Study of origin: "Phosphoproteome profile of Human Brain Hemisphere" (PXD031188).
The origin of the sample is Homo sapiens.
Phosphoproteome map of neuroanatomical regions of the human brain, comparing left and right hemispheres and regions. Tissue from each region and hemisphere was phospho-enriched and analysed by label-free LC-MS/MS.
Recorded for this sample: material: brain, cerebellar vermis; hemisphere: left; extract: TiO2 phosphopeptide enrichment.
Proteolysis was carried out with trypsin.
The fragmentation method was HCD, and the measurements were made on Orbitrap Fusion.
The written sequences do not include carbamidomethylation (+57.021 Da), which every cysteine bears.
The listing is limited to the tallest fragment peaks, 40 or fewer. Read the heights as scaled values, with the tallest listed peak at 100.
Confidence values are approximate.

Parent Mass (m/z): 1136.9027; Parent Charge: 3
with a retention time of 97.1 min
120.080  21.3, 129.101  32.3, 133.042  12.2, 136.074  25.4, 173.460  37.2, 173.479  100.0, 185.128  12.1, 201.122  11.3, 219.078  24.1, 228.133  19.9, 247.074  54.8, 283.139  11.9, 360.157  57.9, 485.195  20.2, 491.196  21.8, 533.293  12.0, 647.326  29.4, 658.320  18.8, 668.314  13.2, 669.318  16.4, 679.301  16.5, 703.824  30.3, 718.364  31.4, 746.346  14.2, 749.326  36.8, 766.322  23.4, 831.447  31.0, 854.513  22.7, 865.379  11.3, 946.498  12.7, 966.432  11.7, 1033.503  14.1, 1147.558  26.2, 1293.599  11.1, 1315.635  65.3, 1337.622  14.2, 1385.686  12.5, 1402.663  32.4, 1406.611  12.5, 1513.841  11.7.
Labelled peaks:
533.293	y5
647.326	y6
718.364	y7
831.447	y8
946.498	y9
1033.503	y10
1147.558	y11
1315.635	y13
658.320	y13++
1402.663	y14
247.074	b2
360.157	b3
491.196	b4
766.322	b6
865.379	b7
966.432	b8
1337.622	b11
669.318	b11++
749.326	b12++
129.101	y1-H2O
219.078	a2
185.128	internal LA
201.122	internal VT
283.139	internal PAN
485.195	internal PANSD
120.080	F immonium
133.042	C(cam) immonium
First choice: DMLMQFVTKENCLILAVSPANSDLANSDALK 99%
Share of listed intensity explained: 67%
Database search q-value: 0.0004
Protein: Dynamin-1 (DNM1, Q05193)
Order not fixed by the main ion series: D1-M2, Q5-F6, K9-N11, L13-V17, P19-A20, S27-K31